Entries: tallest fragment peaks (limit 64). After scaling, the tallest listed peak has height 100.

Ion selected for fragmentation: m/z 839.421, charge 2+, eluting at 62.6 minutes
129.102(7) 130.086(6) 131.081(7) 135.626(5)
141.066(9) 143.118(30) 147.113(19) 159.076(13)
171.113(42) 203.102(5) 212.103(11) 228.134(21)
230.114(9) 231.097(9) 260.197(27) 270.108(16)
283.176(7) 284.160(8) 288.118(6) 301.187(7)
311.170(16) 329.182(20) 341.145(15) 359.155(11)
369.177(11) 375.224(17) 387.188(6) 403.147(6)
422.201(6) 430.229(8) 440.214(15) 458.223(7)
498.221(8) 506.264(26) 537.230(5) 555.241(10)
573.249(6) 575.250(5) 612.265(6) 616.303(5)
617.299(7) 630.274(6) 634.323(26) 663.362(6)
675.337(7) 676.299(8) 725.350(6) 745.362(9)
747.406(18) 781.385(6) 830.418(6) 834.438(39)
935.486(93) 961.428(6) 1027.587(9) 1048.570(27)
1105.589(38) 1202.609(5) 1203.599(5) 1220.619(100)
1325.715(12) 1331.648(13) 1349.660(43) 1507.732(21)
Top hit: VAGTEN[+0.9840]GITSLQMDIK
ID confidence: 99%
Chemical formula: C70H120N18O27S; Calculated monoisotopic mass: 1676.8291 Da; Explained intensity: 88%; Bonds covered: 14 of 15; Protein's organism: Paracoccus denitrificans; Neutral mass: 1676.827 Da; Order not fixed by the main ion series: V1-A2
Fragment ions: y11 at 1220.619, y8 at 935.486, y12 at 1349.660, b2 at 171.113, y7 at 834.438, y10 at 1105.589, a2 at 143.118, y9 at 1048.570, y2 at 260.197, y5 at 634.323, y4 at 506.264, y14 at 1507.732, b3 at 228.134, b4 at 329.182, y1 at 147.113, y6 at 747.406, y3 at 375.224, b4-H2O at 311.170, int. GTE-H2O at 270.108, b5-H2O at 440.214, y12-H2O at 1331.648, int. GT at 159.076, int. AGTE at 359.155, int. AGT-H2O at 212.103, b6-H2O at 555.241, y14-H2O++ at 745.362, int. AGT at 230.114, int. GT-H2O at 141.066, int. TE at 231.097, a5 at 430.229, y1-H2O at 129.102, b5 at 458.223, int. GT-CO at 131.081, y12++ at 675.337, y5-NH3 at 617.299, a4 at 301.187, int. GTE at 288.118, int. N[+0.9840]GIT at 387.188, b7-H2O at 612.265, y1-NH3 at 130.086, precursor-H2O++ at 830.418, b8-H2O at 725.350, int. GTEN[+0.9840] at 403.147, b6 at 573.249, b7 at 630.274, y11-NH3 at 1203.599, int. TE-CO at 203.102, y11-H2O at 1202.609

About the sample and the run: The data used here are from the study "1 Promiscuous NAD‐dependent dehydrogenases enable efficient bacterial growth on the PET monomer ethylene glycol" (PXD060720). Organism: Paracoccus denitrificans SD1. Digest: trypsin. Which instrument and fragmentation? Orbitrap Exploris 480 and HCD.